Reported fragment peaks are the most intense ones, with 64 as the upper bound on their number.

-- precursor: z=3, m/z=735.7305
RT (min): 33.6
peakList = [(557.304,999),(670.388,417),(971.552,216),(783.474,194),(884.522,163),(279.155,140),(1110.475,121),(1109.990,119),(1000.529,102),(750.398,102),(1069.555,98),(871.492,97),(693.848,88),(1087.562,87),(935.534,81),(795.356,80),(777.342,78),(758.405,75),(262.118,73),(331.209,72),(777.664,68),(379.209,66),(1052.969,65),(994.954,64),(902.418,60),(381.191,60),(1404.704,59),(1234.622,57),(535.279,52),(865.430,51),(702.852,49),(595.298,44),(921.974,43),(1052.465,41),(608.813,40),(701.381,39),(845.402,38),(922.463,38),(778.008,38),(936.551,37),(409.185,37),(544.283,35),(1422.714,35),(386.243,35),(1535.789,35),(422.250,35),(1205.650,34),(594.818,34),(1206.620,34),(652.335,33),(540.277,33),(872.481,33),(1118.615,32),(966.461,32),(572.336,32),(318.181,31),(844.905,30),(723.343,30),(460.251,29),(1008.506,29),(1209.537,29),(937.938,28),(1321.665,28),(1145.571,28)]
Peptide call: KTGVSVEGIESFSTLIPEGVR
Assignment confidence: confident
Mods: none | Elemental formula: C97H161N25O33 | Theoretical neutral mass: 2204.1689 Da | Matched intensity: 65% | Cleavages seen: 14 of 20 | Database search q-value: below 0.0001 | From protein: Uncharacterized AAA domain-containing protein ycf46 (MXAN_5695, Q1D0J0) | Position in protein: 475-495 | Organism: Myxococcus xanthus | Order not shown by the fragments: K1-V4, S5-V6, G19-R21
Peak annotations: 279.155: y5++, 331.209: y3, 386.243: b4, 460.251: y4, 535.279: b11-H2O++, 540.277: y5-NH3, 544.283: b11++, 557.304: y5, 572.336: b6, 594.818: y11-NH3++, 608.813: b12-H2O++, 652.335: b13-H2O++, 670.388: y6, 701.381: b7, 702.852: b14-H2O++, 758.405: b8, 783.474: y7, 871.492: b9, 884.522: y8, 971.552: y9, 1000.529: b10, 1069.555: b11-H2O, 1087.562: b11, 1118.615: y10, 1205.650: y11, 1234.622: b12, 1321.665: b13, 1404.704: b14-H2O, 1422.714: b14, 1535.789: b15
Likely co-fragmented peptide: GFGFIAQDDGGADVFC(cam)HHTAIQTDGFR (4+), giving 262.118: b3, 379.209: y3, 409.185: b4, 723.343: y6, 1008.506: y9, 1145.571: y10

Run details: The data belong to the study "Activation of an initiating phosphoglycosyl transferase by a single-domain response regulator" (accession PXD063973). Biological source: Myxococcus xanthus DK 1622. Conditions of this sample: strain: DK1622 background; material: cells. Cleaved with trypsin. Instrument = Orbitrap Exploris 480; fragmentation = HCD.